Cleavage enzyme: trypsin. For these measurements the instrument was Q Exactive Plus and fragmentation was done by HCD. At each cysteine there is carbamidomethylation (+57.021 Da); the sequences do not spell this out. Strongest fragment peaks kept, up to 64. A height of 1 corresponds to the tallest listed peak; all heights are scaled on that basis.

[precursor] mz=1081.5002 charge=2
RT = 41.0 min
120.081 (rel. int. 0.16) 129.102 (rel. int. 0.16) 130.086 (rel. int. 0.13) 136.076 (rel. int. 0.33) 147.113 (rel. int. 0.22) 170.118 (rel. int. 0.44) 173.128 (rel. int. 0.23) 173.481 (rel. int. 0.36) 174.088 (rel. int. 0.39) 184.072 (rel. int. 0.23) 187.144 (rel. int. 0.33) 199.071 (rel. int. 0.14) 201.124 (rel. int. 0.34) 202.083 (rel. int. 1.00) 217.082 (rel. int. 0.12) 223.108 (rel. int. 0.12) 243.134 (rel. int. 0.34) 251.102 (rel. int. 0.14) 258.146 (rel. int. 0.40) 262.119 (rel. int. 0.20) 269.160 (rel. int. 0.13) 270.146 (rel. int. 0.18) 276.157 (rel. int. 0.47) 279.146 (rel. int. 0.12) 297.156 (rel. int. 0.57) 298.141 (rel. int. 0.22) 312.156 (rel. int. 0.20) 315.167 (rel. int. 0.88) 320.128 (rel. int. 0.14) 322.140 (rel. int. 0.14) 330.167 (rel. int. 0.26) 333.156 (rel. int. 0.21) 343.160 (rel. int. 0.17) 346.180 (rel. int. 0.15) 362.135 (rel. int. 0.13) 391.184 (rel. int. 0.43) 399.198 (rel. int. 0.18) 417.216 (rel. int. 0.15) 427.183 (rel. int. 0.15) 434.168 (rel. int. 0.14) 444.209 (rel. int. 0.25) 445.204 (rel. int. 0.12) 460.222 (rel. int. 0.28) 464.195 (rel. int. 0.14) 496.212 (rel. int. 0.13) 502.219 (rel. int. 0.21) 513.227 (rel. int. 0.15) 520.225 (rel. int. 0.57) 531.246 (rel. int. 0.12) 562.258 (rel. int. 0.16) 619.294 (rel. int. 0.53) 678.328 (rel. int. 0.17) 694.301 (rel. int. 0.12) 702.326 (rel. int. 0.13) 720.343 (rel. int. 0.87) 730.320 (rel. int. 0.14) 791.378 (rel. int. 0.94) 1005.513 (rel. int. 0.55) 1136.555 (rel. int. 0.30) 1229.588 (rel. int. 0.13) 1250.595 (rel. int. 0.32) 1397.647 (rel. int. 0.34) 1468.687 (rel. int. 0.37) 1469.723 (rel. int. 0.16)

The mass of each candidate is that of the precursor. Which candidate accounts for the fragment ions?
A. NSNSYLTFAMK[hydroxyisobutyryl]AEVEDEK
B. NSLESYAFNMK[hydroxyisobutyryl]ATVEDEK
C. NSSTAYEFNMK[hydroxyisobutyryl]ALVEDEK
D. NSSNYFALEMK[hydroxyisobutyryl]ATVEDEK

B fits best. A count of matched b and y ions gives 6 for A, 17 for B, 6 for C and 10 for D.

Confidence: 0.90
Identified fragments: immonium F = 120.081, y(1)-H2O = 129.102, y(1)-NH3 = 130.086, immonium Y = 136.076, y(1) = 147.113, internal SL-CO = 173.128, a(2) = 174.088, b(2)-H2O = 184.072, internal ES-H2O = 199.071, internal SL = 201.124, b(2) = 202.083, internal ES = 217.082, internal SY-CO = 223.108, internal LE = 243.134, internal SY = 251.102, y(2)-H2O = 258.146, internal FN = 262.119, y(2) = 276.157, b(3)-H2O = 297.156, b(3)-NH3 = 298.141, internal SLE-H2O = 312.156, b(3) = 315.167, internal SYA = 322.140, internal SLE = 330.167, internal AFN = 333.156, internal MK[hydroxyisobutyryl] = 346.180, y(3) = 391.184, internal MK[hydroxyisobutyryl]A = 417.216, b(4)-NH3 = 427.183, b(4) = 444.209, internal NMK[hydroxyisobutyryl] = 460.222, internal AFNM = 464.195, y(4)-H2O = 502.219, b(5)-H2O = 513.227, y(4) = 520.225, b(5) = 531.246, y(5) = 619.294, b(6) = 694.301, y(6)-H2O = 702.326, y(6) = 720.343, y(7) = 791.378, y(8) = 1005.513, y(9) = 1136.555, y(10) = 1250.595, y(11) = 1397.647, y(12) = 1468.687